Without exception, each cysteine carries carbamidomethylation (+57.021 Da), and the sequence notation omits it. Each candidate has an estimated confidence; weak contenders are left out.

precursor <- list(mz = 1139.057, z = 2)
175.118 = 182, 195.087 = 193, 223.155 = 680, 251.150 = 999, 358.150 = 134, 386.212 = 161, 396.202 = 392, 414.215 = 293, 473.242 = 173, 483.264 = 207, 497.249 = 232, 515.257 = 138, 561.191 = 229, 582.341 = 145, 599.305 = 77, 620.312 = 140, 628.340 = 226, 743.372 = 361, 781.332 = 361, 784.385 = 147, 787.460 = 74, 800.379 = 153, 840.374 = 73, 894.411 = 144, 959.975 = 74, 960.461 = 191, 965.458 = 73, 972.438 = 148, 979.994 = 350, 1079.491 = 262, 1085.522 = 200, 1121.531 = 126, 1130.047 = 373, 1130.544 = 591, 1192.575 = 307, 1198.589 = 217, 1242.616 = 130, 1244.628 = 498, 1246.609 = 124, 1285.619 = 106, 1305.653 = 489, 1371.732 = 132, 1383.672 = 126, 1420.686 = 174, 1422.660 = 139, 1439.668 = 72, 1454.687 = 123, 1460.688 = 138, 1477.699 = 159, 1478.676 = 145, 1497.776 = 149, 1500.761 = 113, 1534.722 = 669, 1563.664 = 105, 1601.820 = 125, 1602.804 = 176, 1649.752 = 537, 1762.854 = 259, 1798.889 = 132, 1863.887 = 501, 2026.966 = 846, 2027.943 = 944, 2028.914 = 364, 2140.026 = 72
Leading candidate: HLYTLDGGDIINALCFSPN[Deamidated]R (confidence 45%); else HLYTLDGGDIIN[Deamidated]ALCFSPNR (confidence 40%)
Protein match: Small ribosomal subunit protein RACK1 (RACK1, P63244)
Protein positions: 226-245
Organism: Homo sapiens
Precursor neutral mass: 2276.099 Da
Ion assignments, taking the likeliest candidate:
- y1, 175.118
- y6, 781.332
- y7, 894.411
- y8, 965.458
- y9, 1079.491
- y10, 1192.575
- y11, 1305.653
- y12, 1420.686
- y13, 1477.699
- y14, 1534.722
- y15, 1649.752
- y16, 1762.854
- y17, 1863.887
- y18, 2026.966
- y19, 2140.026
- b2, 251.150
- b3, 414.215
- b4, 515.257
- b5, 628.340
- b6, 743.372
- b7, 800.379
- b9, 972.438
- b10, 1085.522
- b11, 1198.589
- b13, 1383.672
- y13-NH3, 1460.688
- b3-H2O, 396.202
- b4-H2O, 497.249
- a2, 223.155
- a3, 386.212
- precursor-H2O++, 1130.047
- precursor-NH3++, 1130.544

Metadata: Origin (species): Homo sapiens. Conditions of this sample: strain: NB4; material: cells; medium: RPMI-1640; method: label-free nanoLC-MS/MS, Q Exactive, Top10 HCD. The peptides come from proteins digested with trypsin. These are HCD spectra.